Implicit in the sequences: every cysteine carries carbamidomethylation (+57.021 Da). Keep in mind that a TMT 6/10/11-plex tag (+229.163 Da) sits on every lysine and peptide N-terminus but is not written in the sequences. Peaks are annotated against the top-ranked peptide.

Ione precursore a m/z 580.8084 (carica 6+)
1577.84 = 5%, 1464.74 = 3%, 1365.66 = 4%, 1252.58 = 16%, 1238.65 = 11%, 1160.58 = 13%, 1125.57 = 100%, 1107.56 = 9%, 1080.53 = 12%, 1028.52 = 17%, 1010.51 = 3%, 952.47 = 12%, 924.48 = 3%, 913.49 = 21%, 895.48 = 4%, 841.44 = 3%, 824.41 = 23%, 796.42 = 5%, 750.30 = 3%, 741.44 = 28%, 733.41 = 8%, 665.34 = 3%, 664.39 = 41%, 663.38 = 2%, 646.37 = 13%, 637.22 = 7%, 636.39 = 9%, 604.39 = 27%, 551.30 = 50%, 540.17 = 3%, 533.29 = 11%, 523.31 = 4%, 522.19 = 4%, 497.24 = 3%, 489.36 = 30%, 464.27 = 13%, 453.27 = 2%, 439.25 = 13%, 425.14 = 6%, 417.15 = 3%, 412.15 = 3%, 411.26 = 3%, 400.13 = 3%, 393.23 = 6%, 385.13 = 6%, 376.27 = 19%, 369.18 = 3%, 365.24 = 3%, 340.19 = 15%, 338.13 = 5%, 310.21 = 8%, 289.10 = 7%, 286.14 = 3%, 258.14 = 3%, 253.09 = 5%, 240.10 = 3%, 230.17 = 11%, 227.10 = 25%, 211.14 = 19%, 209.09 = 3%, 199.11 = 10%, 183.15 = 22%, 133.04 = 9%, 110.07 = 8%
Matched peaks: immonium H = 110.07, immonium C(cam) = 133.04, internal PI-CO = 183.15, internal EP-CO = 199.11, internal EP-H2O = 209.09, internal PI = 211.14, internal EP = 227.10, tag ion = 230.17, internal DH = 253.09, internal N(deam)GI = 286.14, internal CQ = 289.10, internal IVP = 310.21, internal PEI = 340.19, a1 = 365.24, y1 = 376.27, internal PDGD = 385.13, b1 = 393.23, internal CQQ = 417.15, internal DGDH = 425.14, internal PIVE = 439.25, internal PEIL = 453.27, b2 = 464.27, y2 = 489.36, internal PDGDH = 522.19, a3 = 523.31, b3-H2O = 533.29, b3 = 551.30, y3 = 604.39, a4 = 636.39, internal PDGDHD = 637.22, b4-H2O = 646.37, b4 = 664.39, y4 = 741.44, a5 = 796.42, b5 = 824.41, y6-H2O = 895.48, y6 = 913.49, a6 = 924.48, b6 = 952.47, y7-H2O = 1010.51, y7 = 1028.52, b7 = 1080.53, y8-H2O = 1107.56, y8 = 1125.57, y9 = 1238.65, b9 = 1252.58, b10 = 1365.66, b11 = 1464.74, y12 = 1577.84
Proposed peptides:
* YASICQQN(deam)GIVPIVEPEILPDGDHDLK - highly likely, 95%
Mods: deamidation on N8
Molecular formula: C149[13C]8H249N35[15N]2O49S
Calculated monoisotopic mass: 3478.8060 Da
Precursor mass error: +0.2 ppm
Explained intensity: 92%
Cleavages seen: 19 of 26
Measured neutral mass: 3478.807 Da
Residues whose order the peaks leave open: N8-G9, P12-E15, P16-I18, G22-D23

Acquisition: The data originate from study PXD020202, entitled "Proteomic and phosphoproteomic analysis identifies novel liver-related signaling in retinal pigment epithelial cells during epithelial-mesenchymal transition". Material from Homo sapiens was analysed. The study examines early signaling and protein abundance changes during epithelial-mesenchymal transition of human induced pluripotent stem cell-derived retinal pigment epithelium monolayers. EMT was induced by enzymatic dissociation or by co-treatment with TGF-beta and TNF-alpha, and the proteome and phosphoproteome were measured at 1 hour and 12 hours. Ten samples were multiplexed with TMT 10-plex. Proteins were proteolysed with trypsin. What were the spectra measured on? Q Exactive. Processing: isotope clusters collapsed and converted to charge 1; other peaks left as measured.